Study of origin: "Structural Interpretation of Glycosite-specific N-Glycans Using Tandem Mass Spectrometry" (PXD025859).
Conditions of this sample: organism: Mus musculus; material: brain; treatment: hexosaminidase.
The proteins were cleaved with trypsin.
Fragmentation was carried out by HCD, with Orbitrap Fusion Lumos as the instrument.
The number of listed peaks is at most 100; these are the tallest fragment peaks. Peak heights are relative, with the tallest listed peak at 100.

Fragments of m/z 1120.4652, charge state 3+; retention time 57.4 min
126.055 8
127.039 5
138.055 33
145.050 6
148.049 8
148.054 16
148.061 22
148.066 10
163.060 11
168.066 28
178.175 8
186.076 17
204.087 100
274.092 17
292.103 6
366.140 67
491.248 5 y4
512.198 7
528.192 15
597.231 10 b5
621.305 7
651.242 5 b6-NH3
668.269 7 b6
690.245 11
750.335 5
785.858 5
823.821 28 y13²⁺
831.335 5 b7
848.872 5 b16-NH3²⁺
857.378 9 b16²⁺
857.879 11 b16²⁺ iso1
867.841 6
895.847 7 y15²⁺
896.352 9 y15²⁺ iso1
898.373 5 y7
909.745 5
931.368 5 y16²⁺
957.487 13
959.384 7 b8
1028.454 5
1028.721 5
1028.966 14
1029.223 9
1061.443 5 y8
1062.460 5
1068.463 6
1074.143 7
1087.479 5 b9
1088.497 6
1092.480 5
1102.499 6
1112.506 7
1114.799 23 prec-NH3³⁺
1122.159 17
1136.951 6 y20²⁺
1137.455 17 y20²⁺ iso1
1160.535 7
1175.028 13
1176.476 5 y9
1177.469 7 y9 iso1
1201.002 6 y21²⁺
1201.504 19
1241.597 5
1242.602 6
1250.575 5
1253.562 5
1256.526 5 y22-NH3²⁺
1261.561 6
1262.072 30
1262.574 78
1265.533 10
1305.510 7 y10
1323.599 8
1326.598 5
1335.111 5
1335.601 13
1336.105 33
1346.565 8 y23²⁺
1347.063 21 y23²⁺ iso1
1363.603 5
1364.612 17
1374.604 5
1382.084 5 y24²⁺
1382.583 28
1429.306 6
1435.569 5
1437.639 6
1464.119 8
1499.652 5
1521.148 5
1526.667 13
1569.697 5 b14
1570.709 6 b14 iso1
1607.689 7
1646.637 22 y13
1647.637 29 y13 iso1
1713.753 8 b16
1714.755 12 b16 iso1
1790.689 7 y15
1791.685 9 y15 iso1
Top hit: GDFNYAYQKPENAAGSPDEEDYDYESQEK [0.90]
Chemical formula: C145H199N35O58 | Calculated mass: 3358.3698 Da | Intensity explained: 28% | Protein's organism: Mus musculus | Measured neutral mass: 3358.374 Da | Cleavage: one end was not made by the enzyme | Order not shown by the fragments: G1-Y5, P10-A13, G15-S16, P17-E19, D23-E25, S26-K29